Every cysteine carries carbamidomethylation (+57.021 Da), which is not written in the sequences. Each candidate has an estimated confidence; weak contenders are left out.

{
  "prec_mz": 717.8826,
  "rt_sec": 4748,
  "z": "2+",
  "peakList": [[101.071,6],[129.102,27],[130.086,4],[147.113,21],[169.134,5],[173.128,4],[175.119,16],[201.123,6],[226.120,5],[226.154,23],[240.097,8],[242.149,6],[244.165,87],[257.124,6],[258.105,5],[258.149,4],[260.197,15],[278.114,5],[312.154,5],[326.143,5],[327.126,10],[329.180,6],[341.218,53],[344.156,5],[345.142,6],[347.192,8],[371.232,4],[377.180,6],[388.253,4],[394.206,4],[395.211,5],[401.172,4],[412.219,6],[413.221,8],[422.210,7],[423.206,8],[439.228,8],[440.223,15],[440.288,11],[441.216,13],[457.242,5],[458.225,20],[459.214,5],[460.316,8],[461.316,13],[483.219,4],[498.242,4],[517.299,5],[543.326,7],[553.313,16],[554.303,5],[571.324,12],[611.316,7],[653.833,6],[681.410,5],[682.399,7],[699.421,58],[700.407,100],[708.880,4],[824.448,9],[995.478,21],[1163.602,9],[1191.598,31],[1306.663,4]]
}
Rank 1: KPQQEPTGEPVPK
Reliability: 0.99
Modifications: none; Monoisotopic mass: 1433.7514 Da; Error: -0.6 ppm; Explained intensity: 34%; Protein match: High mobility group AT-hook 2 (hmga2, Q6P038); Precursor neutral mass: 1433.751 Da
Labelled peaks: {"101.071": "Imm-Q", "129.102": "y1-H2O", "130.086": "y1-NH3", "147.113": "y1", "226.154": "b2", "244.165": "y2", "440.288": "y4", "483.219": "int(PQQE)", "498.242": "b9++", "611.316": "b5", "653.833": "y12++", "708.880": "precursor-H2O++", "824.448": "y8", "995.478": "b9", "1163.602": "a11", "1191.598": "b11", "1306.663": "y12"}

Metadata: Origin (species): Danio rerio. Conditions of this sample: material: whole brain homogenate. The peptides come from proteins digested with trypsin. Which instrument? Q Exactive.